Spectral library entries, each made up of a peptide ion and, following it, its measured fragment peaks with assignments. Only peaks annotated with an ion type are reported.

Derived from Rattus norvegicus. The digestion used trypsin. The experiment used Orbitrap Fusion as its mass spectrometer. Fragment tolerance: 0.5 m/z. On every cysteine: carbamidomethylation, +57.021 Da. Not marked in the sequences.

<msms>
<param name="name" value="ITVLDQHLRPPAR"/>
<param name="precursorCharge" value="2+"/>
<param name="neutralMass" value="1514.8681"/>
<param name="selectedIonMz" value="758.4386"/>
<mz>1342.9 1341.9 1313.8 1186.6 1185.7 1077.7 1076.7 1073.6 1072.6 1059.7 958.6 957.6 920.6 830.5 829.5 807.4 779.4 749.8 702.1 692.5 651.5 602.0 580.4 579.4 545.5 488.0 441.3 440.3 424.3 423.4 343.1 314.2 296.2 215.2 197.2 187.2 175.1 157.1</mz>
<relInt>49 59 102 50 69 97 122 74 111 46 59 113 44 64 104 71 46 202 89 163 68 53 46 150 63 999 101 641 71 184 72 46 208 175 181 99 397 51</relInt>
<annotation>"b12 13C" "b12" "a12" "y10-NH3 13C" "y10-NH3" "b9 13C" "b9" "y9-NH3 13C" "y9-NH3" "b9-NH3" "y8-NH3 13C" "y8-NH3" "b8" "y7-NH3 13C" "y7-NH3" "b7" "a7" "parent-H2O++" "y12++" "y6-NH3" "y11++" "y10++" "y5-NH3 13C" "y5-NH3" "y9++" "y8++" "y4 13C" "y4" "y4-NH3 13C" "y4-NH3" "y3" "b3" "b3-H2O" "b2" "b2-H2O" "a2" "y1" "y1-H2O"</annotation>
</msms>
Match confidence: 99%

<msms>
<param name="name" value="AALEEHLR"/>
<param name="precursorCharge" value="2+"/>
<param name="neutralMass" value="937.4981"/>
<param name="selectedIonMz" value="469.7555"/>
<mz>867.5 797.5 796.5 779.4 684.3 683.4 665.4 555.3 554.2 537.3 426.2 425.3 408.2 342.2 288.2 256.2 175.2 157.1 143.1</mz>
<relInt>105 166 417 76 256 999 167 187 601 120 121 528 160 87 307 112 813 385 406</relInt>
<annotation>"y7" "y6 13C" "y6" "y6-NH3" "y5 13C" "y5" "y5-H2O" "y4 13C" "y4" "y4-NH3" "y3 13C" "y3" "y3-NH3" "y5++" "y2" "b3" "y1" "y1-H2O" "b2"</annotation>
</msms>
Match confidence: 99%

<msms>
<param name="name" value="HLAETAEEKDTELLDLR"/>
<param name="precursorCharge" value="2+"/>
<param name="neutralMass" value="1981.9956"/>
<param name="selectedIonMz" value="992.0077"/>
<mz>1360.7 1232.7 1231.7 1124.7 1102.7 975.5 974.5 957.6 867.1 860.5 859.5 831.6 767.2 629.5 552.2 534.3 451.3 403.2 386.1 322.2 304.2 288.2 251.2 223.2 175.1 157.1</mz>
<relInt>123 71 84 49 113 84 153 44 75 95 256 53 85 95 43 67 122 58 56 178 310 999 831 816 163 50</relInt>
<annotation>"y11" "y10 13C" "y10" "b10" "y9" "y8 13C" "y8" "y8-NH3" "y15++" "y7 13C" "y7" "y14++" "y13++" "y5" "b5" "b5-H2O" "b4" "y3" "y3-NH3" "b3" "b3-H2O" "y2" "b2" "a2" "y1" "y1-H2O"</annotation>
</msms>
Match confidence: 99%